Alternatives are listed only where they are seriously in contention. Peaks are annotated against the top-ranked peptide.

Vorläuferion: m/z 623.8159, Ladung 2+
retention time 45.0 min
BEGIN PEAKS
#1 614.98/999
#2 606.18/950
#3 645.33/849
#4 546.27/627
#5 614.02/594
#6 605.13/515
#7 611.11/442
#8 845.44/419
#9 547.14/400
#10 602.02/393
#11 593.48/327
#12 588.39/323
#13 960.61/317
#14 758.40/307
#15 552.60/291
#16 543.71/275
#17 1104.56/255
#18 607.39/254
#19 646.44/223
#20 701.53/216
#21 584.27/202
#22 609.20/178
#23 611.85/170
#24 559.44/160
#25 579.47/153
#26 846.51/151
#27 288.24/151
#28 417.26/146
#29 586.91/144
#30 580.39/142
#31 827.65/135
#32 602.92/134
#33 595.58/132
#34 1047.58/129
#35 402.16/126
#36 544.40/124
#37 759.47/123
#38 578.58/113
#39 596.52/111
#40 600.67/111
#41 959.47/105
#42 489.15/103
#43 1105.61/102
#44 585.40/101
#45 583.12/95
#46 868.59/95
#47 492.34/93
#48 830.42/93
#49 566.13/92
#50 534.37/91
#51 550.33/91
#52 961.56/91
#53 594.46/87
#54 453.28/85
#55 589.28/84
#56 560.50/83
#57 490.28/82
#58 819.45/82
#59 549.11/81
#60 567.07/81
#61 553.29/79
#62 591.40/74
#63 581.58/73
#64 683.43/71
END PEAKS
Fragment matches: 288.24 (y2 +LR), 417.26 (y3 +E), 546.27 (y4 +E), 645.33 (y5 +V), 758.40 (y6 +L), 845.44 (y7 +S), 960.61 (y8 +D), 1047.58 (y9 +S), 1104.56 (y10 +G), 588.39 (y11++ +A), 402.16 (b5), 489.15 (b6 +S), 830.42 (b9 +LVE), 959.47 (b10 +E), 584.27 (b7-H2O), 683.43 (b8-H2O), 614.98 (prec-H2O++), 585.40 (b7-H2O M+1), 646.44 (y5 M+1), 759.47 (y6 M+1), 846.51 (y7 M+1), 961.56 (y8 M+1), 1105.61 (y10 M+1)
Top candidate: AAGSDSLVEELR - 99%
Explained intensity: 43%; Bond coverage: 10 of 11; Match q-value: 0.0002

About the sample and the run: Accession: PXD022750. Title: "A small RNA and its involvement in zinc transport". The material is from Haloferax volcanii. The sample: strain: H66; genotype: wild type; material: cells; extract: cytosolic fraction; medium: Hv-Ca medium with uracil; time: exponential phase (OD650 0.6-0.74). The digesting enzyme was trypsin. Data were collected with CID fragmentation on LTQ Orbitrap Velos. Low-resolution MS/MS; allow 0.5 m/z on fragment masses.